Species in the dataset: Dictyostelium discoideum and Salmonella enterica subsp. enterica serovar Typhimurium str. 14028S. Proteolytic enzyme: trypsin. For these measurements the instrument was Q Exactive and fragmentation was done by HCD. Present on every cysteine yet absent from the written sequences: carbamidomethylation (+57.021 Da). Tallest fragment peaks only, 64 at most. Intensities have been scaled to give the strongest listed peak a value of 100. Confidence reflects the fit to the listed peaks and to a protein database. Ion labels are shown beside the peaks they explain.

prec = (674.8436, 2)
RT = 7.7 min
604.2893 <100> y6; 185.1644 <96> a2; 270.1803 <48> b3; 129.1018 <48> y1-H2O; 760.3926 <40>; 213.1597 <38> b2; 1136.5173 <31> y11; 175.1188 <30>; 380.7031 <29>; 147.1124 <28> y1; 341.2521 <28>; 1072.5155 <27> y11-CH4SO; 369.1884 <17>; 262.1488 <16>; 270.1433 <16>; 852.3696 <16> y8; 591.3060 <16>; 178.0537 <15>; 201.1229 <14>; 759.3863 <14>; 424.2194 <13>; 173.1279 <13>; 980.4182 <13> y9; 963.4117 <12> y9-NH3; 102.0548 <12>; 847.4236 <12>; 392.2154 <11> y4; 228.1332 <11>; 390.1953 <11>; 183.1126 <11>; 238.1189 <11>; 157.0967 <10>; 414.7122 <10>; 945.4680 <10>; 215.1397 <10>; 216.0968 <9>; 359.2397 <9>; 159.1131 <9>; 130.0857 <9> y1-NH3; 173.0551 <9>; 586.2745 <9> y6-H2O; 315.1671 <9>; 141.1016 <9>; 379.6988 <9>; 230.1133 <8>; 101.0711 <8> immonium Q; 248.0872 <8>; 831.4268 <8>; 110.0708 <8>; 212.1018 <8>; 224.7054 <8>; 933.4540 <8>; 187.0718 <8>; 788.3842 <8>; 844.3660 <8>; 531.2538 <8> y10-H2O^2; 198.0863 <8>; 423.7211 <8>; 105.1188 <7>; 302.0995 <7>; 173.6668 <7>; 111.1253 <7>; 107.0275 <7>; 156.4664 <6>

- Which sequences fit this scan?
  LVGVQTM[Oxidation]PN[Deamidated]GSTK
Match confidence: fairly high

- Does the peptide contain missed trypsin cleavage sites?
  It has none.

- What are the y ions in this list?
  y1, y4, y6, y8, y9 and y11.

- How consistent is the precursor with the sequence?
  The error is +1.7 ppm relative to the theoretical m/z of 674.8425.